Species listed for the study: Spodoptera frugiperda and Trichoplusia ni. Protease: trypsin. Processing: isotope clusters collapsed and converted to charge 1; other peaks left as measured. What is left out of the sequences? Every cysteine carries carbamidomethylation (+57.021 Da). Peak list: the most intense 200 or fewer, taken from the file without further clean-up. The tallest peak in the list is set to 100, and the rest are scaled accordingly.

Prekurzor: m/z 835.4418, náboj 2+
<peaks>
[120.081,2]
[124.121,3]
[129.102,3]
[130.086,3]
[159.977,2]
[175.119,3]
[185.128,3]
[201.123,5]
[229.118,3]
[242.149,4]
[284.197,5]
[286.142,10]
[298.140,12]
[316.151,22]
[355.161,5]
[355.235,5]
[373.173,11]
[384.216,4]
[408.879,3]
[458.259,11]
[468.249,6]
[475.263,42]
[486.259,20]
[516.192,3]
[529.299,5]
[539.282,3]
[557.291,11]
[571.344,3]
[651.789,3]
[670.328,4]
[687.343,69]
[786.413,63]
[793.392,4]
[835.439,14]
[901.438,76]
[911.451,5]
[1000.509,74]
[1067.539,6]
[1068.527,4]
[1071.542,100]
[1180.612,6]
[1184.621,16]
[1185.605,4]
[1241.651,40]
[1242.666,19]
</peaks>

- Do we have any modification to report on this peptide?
  No reportable modification.

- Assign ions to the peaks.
  m/z 175.119: y1
m/z 475.263: y5
m/z 687.343: y7
m/z 786.413: y8
m/z 901.438: y9
m/z 1000.509: y10
m/z 1071.542: y11
m/z 1184.621: y12
m/z 1241.651: y13
m/z 201.123: b2
m/z 316.151: b3
m/z 486.259: b5
m/z 298.140: b3-H2O
m/z 468.249: b5-H2O
m/z 458.259: a5
m/z 835.439: precursor++
m/z 185.128: int. LA
m/z 229.118: int. DL
m/z 242.149: int. GLA
m/z 284.197: int. LGL
m/z 286.142: int. DLG
m/z 355.235: int. LGLA
m/z 373.173: int. SDLG

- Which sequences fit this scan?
  ISDLGLAVDVPDGGSVR
P(correct): 0.99

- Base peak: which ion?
  Assignment for m/z 1071.542: y11, i.e. the last 11 residues (AVDVPDGGSVR), charge 1+.

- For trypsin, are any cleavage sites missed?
  Missed cleavages: none.

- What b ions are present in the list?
  b2, b3 and b5.

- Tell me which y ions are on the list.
  y1, y5, y7, y8, y9, y10, y11, y12 and y13.